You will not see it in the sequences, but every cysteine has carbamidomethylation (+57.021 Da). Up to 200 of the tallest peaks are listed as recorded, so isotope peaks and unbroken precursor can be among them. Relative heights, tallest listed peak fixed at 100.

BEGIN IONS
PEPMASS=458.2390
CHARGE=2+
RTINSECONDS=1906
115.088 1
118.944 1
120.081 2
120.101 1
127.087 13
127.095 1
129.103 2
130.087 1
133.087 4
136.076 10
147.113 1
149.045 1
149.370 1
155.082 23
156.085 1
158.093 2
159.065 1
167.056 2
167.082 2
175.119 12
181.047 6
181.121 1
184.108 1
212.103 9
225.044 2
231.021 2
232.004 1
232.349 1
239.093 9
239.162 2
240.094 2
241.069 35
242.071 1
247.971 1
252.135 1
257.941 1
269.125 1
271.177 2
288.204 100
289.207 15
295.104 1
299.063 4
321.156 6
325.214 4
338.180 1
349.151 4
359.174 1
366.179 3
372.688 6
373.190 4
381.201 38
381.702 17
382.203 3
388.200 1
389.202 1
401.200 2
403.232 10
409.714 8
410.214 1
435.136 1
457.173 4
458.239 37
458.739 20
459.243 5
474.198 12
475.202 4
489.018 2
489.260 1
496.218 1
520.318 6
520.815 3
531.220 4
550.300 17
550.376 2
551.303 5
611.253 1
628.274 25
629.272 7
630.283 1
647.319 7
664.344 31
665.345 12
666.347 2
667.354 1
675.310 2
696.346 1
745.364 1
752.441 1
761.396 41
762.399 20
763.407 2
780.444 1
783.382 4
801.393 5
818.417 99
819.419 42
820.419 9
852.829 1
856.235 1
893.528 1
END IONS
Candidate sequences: {"PGPNFDLR": 0.99}
Monoisotopic mass: 914.4610 Da
Error: +2.7 ppm
Explained intensity: 83%
Bonds covered: 7 of 7
Source protein: Decapping and exoribonuclease protein (DXO, O77932)
Residues: 78-85
Measured neutral mass: 914.463 Da
Stretches of unproven order: none
Identified fragments:
  288.20 y2
  818.42 y7
  819.42 y7 M+1
  761.40 y6
  381.20 y6^2
  458.24 precursor^2
  664.34 y5
  628.27 b6
  155.08 b2
  458.74 precursor^2 M+1
  762.40 y6 M+1
  550.30 y4
  381.70 y6^2 M+1
  289.21 y2 M+1
  127.09 a2
  175.12 y1
  474.20 int PNFD
  665.35 y5 M+1
  403.23 y3
  820.42 y7 M+2
  212.10 int PN
  409.71 y7^2
  629.27 b6 M+1
  647.32 y5-NH3
  372.69 y6-NH3^2
  801.39 y7-NH3
  459.24 precursor^2 M+2
  551.30 y4 M+1
  373.19 y6-NH3^2 M+1
  349.15 b4-NH3
  475.20 int PNFD M+1
  382.20 y6^2 M+2
  366.18 b4
  120.08 immonium F
  763.41 y6 M+2
  401.20 y7-NH3^2
  271.18 y2-NH3
  158.09 y1-NH3
  666.35 y5 M+2
  410.21 y7^2 M+1
  611.25 b6-NH3
  269.13 int GPN
  252.14 b3
  338.18 a4
  667.35 y5 M+3
  156.09 b2 M+1
  496.22 b5-NH3
  359.17 int PNF
  184.11 int PN-CO

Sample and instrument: Organism of origin: Homo sapiens. Fragmentation type: HCD.